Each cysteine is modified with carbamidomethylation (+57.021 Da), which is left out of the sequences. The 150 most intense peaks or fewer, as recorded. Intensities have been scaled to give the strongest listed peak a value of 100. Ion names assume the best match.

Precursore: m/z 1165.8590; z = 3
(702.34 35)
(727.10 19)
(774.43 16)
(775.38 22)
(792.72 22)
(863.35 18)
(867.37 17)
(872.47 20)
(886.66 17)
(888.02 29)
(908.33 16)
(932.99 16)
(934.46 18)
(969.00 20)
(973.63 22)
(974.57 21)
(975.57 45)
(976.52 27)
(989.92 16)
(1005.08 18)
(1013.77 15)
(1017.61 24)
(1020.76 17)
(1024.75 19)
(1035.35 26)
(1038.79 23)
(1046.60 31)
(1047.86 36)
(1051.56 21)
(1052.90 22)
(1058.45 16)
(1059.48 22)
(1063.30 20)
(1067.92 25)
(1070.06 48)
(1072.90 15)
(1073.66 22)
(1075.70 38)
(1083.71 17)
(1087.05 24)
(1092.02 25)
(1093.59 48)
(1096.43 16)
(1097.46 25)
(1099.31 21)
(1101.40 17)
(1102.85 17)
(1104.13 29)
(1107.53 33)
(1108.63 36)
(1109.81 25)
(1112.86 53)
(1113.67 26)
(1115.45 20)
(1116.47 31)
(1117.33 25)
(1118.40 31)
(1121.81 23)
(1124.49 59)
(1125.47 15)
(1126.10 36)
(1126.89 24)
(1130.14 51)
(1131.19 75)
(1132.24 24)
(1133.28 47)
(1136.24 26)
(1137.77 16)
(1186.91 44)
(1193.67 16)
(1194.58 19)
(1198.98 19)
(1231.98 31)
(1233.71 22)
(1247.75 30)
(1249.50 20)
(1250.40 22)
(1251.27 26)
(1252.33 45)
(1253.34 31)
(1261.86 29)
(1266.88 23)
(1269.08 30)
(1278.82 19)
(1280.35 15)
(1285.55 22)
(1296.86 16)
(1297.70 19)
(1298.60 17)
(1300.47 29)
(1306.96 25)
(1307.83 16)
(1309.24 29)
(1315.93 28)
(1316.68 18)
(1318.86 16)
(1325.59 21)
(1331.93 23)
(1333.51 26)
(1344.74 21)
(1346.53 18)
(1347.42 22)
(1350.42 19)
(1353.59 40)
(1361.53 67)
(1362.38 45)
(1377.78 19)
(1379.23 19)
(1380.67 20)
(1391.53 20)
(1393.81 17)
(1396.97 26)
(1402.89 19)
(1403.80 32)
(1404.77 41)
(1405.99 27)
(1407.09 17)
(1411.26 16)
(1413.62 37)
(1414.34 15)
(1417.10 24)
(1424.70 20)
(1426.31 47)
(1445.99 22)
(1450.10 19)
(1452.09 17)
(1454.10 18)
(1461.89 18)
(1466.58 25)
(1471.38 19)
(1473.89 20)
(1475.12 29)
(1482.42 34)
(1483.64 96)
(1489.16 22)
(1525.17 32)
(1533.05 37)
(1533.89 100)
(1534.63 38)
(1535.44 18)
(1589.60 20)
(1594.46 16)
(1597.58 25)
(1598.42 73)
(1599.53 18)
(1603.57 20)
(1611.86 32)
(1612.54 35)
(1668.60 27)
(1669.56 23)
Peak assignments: 1361.53 (y25²⁺), 1133.28 (y11), 975.57 (y9), 1075.70 (b19²⁺), 1534.63 (y15), 1533.05 (y28²⁺), 702.34 (y20³⁺ or y14²⁺), 1403.80 (y14), 1611.86 (b29²⁺), 1231.98 (y23²⁺), 1046.60 (y10), 976.52 (y9 isotope), 1597.58 (y29²⁺), 1052.90 (y20²⁺), 1391.53 (b12), 1535.44 (y15 isotope), 1346.53 (y13), 867.37 (y17²⁺)
Sequence: DSVETNEEENDEELEKAMGVNSAIAMEKEIAA - firm, 99%
Formula: C142H231N37O61S2; Error: -0.0 ppm; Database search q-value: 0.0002; Organism: Schizosaccharomyces pombe; Neutral mass: 3494.555 Da

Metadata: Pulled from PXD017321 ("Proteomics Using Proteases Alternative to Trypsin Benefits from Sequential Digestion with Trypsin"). The sample was taken from Schizosaccharomyces pombe OY26. Experimental condition: strain: oy26; material: whole cell lysate; extract: in-gel digest with AspN. Digest: Asp-N. Instrument used: LTQ Orbitrap Elite. Fragmentation used: CID. MS2 resolution: low (0.5 m/z tolerance).